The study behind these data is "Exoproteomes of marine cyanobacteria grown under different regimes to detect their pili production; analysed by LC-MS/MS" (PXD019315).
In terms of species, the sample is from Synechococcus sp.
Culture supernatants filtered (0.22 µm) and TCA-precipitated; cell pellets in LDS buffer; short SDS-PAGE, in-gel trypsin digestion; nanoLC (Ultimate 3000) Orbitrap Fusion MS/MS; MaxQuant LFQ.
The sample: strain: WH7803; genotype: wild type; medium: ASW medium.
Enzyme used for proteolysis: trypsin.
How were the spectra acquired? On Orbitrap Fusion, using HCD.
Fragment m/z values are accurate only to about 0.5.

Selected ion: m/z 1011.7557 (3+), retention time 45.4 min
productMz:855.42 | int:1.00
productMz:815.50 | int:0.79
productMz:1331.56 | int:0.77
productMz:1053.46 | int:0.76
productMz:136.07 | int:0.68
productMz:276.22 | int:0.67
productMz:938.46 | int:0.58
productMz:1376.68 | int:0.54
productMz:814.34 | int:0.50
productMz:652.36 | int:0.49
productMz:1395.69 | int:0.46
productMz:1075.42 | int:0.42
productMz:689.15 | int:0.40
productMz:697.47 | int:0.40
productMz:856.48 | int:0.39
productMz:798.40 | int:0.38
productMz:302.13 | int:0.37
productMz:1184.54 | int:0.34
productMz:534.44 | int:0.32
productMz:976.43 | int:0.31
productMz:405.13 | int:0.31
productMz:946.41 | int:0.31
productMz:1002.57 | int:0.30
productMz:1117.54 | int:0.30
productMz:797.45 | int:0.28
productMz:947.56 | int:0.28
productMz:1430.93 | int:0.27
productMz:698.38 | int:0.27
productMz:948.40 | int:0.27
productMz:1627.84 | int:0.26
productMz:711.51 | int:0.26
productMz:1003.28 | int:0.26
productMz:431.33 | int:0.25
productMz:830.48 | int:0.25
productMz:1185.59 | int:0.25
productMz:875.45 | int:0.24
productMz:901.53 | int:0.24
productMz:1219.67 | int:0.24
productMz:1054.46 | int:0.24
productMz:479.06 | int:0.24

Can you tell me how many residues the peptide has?
25 residues long.

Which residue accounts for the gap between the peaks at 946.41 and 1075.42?
The difference is 129.01, which corresponds to glutamate (E), residue mass 129.04.

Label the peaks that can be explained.
276.22 is y2 +TR, 405.13 is y3 +E, 534.44 is y4 +E, 697.47 is y5 +Y, 798.40 is y6 +T, 855.42 is y7 +G, 1002.57 is y8 +M[+15.9949], 1117.54 is y9 +D, 1395.69 is y11 +FM, 652.36 is b6, 815.50 is b7 +Y, 946.41 is b8 +M, 1075.42 is b9 +E, 1376.68 is b12 +GED, 689.15 is b12^2+, 797.45 is b7-H2O, 136.07 is immonium Y, 856.48 is y7 isotope

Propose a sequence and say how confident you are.
ATLQHTYMEGEDYVFMDM[+15.9949]GTYEETR (high)

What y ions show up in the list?
y2, y3, y4, y5, y6, y7, y8, y9 and y11.

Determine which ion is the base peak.
Identity of m/z 855.42: y7 - the last 7 residues (GTYEETR), charge 1+.

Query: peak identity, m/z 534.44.
That's y4 at m/z 534.44, in other words the last 4 residues (EETR), charge 1+.